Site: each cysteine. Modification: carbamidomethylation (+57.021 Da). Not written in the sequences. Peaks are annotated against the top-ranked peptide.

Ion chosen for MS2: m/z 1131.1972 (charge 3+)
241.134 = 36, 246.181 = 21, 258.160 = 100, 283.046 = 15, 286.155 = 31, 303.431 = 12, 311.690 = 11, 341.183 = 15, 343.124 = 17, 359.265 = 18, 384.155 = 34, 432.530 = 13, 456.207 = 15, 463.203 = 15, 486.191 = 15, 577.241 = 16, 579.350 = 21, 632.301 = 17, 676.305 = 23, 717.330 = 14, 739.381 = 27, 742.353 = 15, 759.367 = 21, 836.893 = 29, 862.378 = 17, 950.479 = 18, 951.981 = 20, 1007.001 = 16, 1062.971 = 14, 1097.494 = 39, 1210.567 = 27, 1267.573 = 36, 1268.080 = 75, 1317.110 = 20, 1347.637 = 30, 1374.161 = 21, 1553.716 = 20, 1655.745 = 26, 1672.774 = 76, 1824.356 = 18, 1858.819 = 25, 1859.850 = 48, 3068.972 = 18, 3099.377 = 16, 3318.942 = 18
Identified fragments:
* 246.181 = y2
* 258.160 = a2
* 286.155 = b2
* 359.265 = y3
* 463.203 = internal PNNH
* 579.350 = y5
* 739.381 = y6
* 759.367 = b7
* 836.893 = y14^2
* 1097.494 = y9
* 1210.567 = y10
* 1267.573 = y22^2
* 1268.080 = y22^2 iso1
* 1317.110 = y23^2
* 1347.637 = y11
* 1553.716 = y28^2
* 1655.745 = y14-NH3
* 1672.774 = y14
First choice: WVDGTSLVGGFWEVGEPNNHINEDCGYIVK
Conf.: 0.90
Alternatives: none
PTMs: only the fixed ones; Formula: C152H219N39O48S; Calculated mass: 3390.5615 Da; Mass error: +2.4 ppm; Intensity explained: 55%; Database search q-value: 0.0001; Protein match: CD209 antigen-like protein C (LOC115577058, A0A671TGU2)

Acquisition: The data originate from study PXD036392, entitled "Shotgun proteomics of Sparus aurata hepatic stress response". Sample organism: Sparus aurata. Conditions of this sample: material: liver; trial: net handling; time: 45 days. The digest was prepared with trypsin. Instrument for these spectra: Q Exactive.